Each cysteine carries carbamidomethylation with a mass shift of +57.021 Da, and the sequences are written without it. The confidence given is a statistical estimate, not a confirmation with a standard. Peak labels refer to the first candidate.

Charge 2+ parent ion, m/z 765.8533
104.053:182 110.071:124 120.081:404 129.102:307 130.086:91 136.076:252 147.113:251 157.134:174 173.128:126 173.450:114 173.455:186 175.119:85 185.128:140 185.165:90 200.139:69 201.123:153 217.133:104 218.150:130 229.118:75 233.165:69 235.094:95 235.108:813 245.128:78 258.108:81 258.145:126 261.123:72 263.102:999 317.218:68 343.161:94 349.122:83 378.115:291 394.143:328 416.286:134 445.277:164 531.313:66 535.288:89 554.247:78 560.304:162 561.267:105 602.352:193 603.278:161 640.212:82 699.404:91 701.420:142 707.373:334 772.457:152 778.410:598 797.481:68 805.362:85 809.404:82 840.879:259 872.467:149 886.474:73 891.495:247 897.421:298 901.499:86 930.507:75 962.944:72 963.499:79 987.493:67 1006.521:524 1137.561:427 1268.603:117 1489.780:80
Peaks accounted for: y1 (147.113); y2 (218.150); y4 (445.277); y5 (560.304); y6 (707.373); y7 (778.410); y8 (891.495); y9 (1006.521); y10 (1137.561); y11 (1268.603); b2 (263.102); b3 (394.143); b5 (640.212); y1-H2O (129.102); y1-NH3 (130.086); y2-H2O (200.139); y2-NH3 (201.123); a2 (235.108); int IA-CO (157.134); int IA (185.128); int DI (229.118); int DNI (343.161); int MMD (378.115); Imm-M (104.053); Imm-F (120.081)
Putative peptide: DFMMDIAFDNIAK 99%
PTMs: none
Share of listed intensity explained: 62%
Observed mass: 1529.692 Da

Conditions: Organisms in this study: Sulfurospirillum multivorans and Sulfurospirillum cavolei NBRC 109482. Recorded for this sample: material: cells; extract: crude extract, short SDS gel cleanup. Proteolysis: trypsin. Acquisition details: instrument Orbitrap Fusion, fragmentation HCD.